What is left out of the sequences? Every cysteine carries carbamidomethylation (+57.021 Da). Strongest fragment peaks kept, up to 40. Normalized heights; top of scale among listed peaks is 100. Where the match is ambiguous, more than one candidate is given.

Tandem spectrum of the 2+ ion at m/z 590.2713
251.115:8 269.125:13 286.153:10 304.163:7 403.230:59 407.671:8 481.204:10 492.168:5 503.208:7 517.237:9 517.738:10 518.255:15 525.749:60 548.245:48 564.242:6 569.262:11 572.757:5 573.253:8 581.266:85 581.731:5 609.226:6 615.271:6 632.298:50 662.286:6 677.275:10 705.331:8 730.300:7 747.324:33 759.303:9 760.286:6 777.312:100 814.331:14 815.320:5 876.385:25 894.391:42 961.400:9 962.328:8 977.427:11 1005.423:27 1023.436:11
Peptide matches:
1. ERFDNDVER: 0.99
Molecular formula: C48H74N16O19
Theoretical neutral mass: 1178.5316 Da
Precursor mass error: -3.0 ppm
Intensity explained: 83%
Bonds covered: 8 of 8
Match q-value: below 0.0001
Residues the ladder does not order: none
Fragment annotation: y4-NH3++ at 251.12, b2-NH3+ at 269.13, b2+ at 286.15, y2+ at 304.16, y3+ at 403.23, int. FDND at 492.17, y8-NH3++ at 517.24, y8-NH3++ M+1 at 517.74, y4+ at 518.26, y8++ at 525.75, b4+ at 548.25, precursor-H2O++ at 581.27, y5-NH3+ at 615.27, y5+ at 632.30, b5+ at 662.29, y6-NH3+ at 730.30, y6+ at 747.32, b6-H2O+ at 759.30, b6-NH3+ at 760.29, b6+ at 777.31, b7+ at 876.39, y7+ at 894.39, a8+ at 977.43, b8+ at 1005.42
Likely also present: SMFHDDNDAK [z=2] - b4+ at 503.21, y6+ at 677.28, y7+ at 814.33, y8+ at 961.40, b8+ at 962.33

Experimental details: The sample was obtained from Flavobacterium sp. F52. Conditions of this sample: material: whole cells; medium: minimal A medium with glucose. Digestion: trypsin. Mass spectrometer used: Orbitrap Fusion.